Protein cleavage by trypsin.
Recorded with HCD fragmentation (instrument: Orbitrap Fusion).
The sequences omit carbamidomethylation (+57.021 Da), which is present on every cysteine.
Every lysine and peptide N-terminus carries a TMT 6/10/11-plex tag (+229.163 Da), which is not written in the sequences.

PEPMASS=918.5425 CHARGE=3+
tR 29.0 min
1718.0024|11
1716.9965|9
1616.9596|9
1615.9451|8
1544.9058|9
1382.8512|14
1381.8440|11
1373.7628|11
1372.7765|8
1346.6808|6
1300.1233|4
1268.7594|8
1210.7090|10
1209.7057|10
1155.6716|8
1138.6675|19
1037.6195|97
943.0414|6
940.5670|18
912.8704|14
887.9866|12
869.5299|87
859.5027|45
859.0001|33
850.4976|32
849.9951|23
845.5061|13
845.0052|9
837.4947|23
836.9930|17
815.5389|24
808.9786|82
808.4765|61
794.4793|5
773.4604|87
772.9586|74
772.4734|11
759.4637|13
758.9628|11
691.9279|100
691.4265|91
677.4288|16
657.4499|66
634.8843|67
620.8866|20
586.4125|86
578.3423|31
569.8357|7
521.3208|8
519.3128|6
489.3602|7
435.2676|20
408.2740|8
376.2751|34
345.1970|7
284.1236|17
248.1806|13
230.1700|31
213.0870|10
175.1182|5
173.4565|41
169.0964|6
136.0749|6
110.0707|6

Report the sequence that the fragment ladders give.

At charge 3+, a precursor m/z of 918.5425 gives a neutral mass of 2752.606 Da.

The y ions, taken from the C-terminus, build up from water plus a proton (19.018):
y1 376.2751: +357.2573 = K(+229.16)
y2 489.3602: +113.0851 = L/I
y3 586.4125: +97.0523 = P
y4 657.4499: +71.0374 = A
y5 772.4734: +115.0235 = D
y6 869.5299: +97.0565 = P
y7 940.5670: +71.0371 = A
y8 1037.6195: +97.0525 = P
y9 1138.6675: +101.0480 = T
y10 1209.7057: +71.0382 = A
y11 1372.7765: +163.0708 = Y
What is left from the last y ion to MH+: 1380.84 = a gap, not read here

b ladder, read from the N-terminal end, beginning with a proton (1.007):
b1 345.1970: +344.1897 = D with the terminal +229.16
b3 815.5389: +470.3419 = a gap that may be K(+229.16) + L/I (this step gives no order)
b(n) 1155.6716: +340.1327 = a gap, not read here
b(n) 1268.7594: +113.0878 = L/I
b(n) 1381.8440: +113.0846 = L/I
b(n) 1544.9058: +163.0618 = Y
b(n) 1615.9451: +71.0393 = A
b(n) 1716.9965: +101.0514 = T

Sequence with mass gaps: D<470.3419><340.1327>LLYATPAPDAPLK. L stands for leucine or isoleucine, which have the same mass.

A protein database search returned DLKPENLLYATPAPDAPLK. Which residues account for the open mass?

470.3419: LK(tmt), 470.342 by calculation
340.1327: PEN, 340.138 by calculation
Its calculated mass is 2752.598 Da, and the precursor gives 2752.606.

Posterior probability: 0.99
Marked peaks: {"136.0749": "immonium Y", "169.0964": "int. PA", "213.0870": "int. PD", "230.1700": "cleaved tag", "284.1236": "int. APD", "345.1970": "b1", "376.2751": "y1", "408.2740": "b3^2+", "435.2676": "y6^2+", "489.3602": "y2", "519.3128": "y8^2+", "521.3208": "b5^2+", "569.8357": "y9^2+", "578.3423": "b6^2+", "586.4125": "y3", "634.8843": "b7^2+", "657.4499": "y4", "691.4265": "b8^2+", "691.9279": "b8^2+ isotope", "772.4734": "y5", "772.9586": "b9^2+", "773.4604": "b9^2+ isotope", "808.4765": "b10^2+", "808.9786": "b10^2+ isotope", "815.5389": "b3", "849.9951": "b11-H2O^2+", "850.4976": "b11-H2O^2+ isotope", "859.0001": "b11^2+", "859.5027": "b11^2+ isotope", "869.5299": "y6", "912.8704": "prec-NH3^3+", "940.5670": "y7", "943.0414": "b13^2+", "1037.6195": "y8", "1138.6675": "y9", "1155.6716": "b6", "1209.7057": "y10", "1210.7090": "y10 isotope", "1268.7594": "b7", "1372.7765": "y11", "1381.8440": "b8", "1382.8512": "b8 isotope", "1544.9058": "b9", "1615.9451": "b10", "1616.9596": "b10 isotope", "1716.9965": "b11", "1718.0024": "b11 isotope"}